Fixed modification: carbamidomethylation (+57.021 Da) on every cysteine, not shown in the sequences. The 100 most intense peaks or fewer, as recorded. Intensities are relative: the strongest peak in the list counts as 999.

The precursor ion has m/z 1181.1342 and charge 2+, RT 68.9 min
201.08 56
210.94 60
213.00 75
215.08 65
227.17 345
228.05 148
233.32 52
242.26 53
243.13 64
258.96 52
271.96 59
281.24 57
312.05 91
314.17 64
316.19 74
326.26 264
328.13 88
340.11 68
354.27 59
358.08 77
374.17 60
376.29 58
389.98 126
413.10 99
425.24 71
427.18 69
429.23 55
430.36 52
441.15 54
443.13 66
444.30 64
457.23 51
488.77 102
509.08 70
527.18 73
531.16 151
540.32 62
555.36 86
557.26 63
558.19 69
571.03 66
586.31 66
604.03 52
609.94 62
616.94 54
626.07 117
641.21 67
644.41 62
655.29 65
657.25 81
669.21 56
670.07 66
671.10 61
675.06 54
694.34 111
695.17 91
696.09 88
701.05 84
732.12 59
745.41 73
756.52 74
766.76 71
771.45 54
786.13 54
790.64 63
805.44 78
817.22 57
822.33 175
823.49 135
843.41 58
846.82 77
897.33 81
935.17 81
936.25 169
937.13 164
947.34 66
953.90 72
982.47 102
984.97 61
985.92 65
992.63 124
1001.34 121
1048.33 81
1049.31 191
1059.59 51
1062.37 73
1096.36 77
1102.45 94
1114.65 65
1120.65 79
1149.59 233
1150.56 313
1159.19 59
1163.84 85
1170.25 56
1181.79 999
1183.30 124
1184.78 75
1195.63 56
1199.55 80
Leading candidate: ILVVDDEESIVTLLQYNLER
Probability: 0.99
Mass error: +2.7 ppm | Intensity explained: 16% | Bonds covered: 9 of 19 | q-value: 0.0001 | Source protein: Alkaline phosphatase synthesis transcriptional regulatory protein PhoP (phoP, P13792) | Residues: 5-24 | Precursor neutral mass: 2360.254 Da
Peak assignments: 227.17 (b2), 326.26 (b3), 425.24 (b4), 531.16 (y4), 540.32 (b5), 655.29 (b6), 694.34 (y5), 822.33 (y6), 982.47 (b9-H2O), 1149.59 (y9)

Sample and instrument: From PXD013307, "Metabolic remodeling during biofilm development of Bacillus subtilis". Source species: Bacillus subtilis subsp. subtilis NCIB 3610 = ATCC 6051 = DSM 10. The sample: strain: NCIB 3610; material: pellicle biofilm cells; time: 28 h. Cleaved with trypsin. The data were collected using HCD fragmentation. Expect fragment mass errors of up to 0.5 m/z.